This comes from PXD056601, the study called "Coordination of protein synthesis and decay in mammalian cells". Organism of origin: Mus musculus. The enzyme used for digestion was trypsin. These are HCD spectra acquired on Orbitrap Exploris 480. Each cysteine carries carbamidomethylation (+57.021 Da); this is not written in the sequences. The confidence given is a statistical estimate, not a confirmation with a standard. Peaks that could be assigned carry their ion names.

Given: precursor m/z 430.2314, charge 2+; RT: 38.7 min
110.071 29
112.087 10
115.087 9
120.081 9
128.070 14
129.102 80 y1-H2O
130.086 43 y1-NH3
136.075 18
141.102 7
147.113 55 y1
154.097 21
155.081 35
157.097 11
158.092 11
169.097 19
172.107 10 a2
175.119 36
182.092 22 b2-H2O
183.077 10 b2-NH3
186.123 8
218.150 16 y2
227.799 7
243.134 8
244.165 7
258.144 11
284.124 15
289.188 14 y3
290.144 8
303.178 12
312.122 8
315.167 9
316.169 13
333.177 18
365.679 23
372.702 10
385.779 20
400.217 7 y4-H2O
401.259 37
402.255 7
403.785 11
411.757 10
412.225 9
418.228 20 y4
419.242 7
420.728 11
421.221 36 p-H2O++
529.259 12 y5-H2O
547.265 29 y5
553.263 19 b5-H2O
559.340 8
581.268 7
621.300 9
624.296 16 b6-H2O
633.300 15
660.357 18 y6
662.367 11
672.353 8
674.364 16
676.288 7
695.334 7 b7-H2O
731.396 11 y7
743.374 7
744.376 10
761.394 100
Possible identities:
1. QALEEAAK: 0.99
Mods: none
Chemical formula: C36H62N10O14
Calculated mass: 858.4447 Da
Precursor error: +4.1 ppm
From protein: Borealin (Cdca8, Q8BHX3)
Protein positions: 81-88
Organism: Mus musculus
Observed mass: 858.448 Da
Order not shown by the fragments: none